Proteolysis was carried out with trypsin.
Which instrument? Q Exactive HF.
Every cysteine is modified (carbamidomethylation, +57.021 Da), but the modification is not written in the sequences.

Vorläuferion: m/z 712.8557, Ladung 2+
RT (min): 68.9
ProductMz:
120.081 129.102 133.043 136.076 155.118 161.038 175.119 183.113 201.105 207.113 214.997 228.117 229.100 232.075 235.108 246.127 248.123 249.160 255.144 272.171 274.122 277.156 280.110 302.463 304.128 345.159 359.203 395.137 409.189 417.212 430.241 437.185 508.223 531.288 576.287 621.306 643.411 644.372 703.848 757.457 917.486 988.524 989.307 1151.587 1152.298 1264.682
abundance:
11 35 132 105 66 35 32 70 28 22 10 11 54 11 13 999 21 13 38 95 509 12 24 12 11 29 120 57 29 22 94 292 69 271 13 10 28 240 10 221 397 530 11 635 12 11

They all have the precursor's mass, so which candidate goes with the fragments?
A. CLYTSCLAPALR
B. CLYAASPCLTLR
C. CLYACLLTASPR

Chosen: C (CLYACLLTASPR). Totals of matched b and y ions: 7 for A, 9 for B and 14 for C.

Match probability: 0.99
Matched peaks: 133.043 a1 | 136.076 imm Y | 175.119 y1 | 207.113 int(YA-CO) | 232.075 int(AC) | 235.108 int(YA) | 246.127 a2 | 249.160 int(LY-CO) | 255.144 y2-NH3 | 272.171 y2 | 274.122 b2 | 277.156 int(LY) | 345.159 int(ACL) | 359.203 y3 | 395.137 int(YAC) | 409.189 a3 | 430.241 y4 | 437.185 b3 | 508.223 b4 | 531.288 y5 | 644.372 y6 | 703.848 p-H2O++ | 757.457 y7 | 917.486 y8 | 988.524 y9 | 1151.587 y10 | 1264.682 y11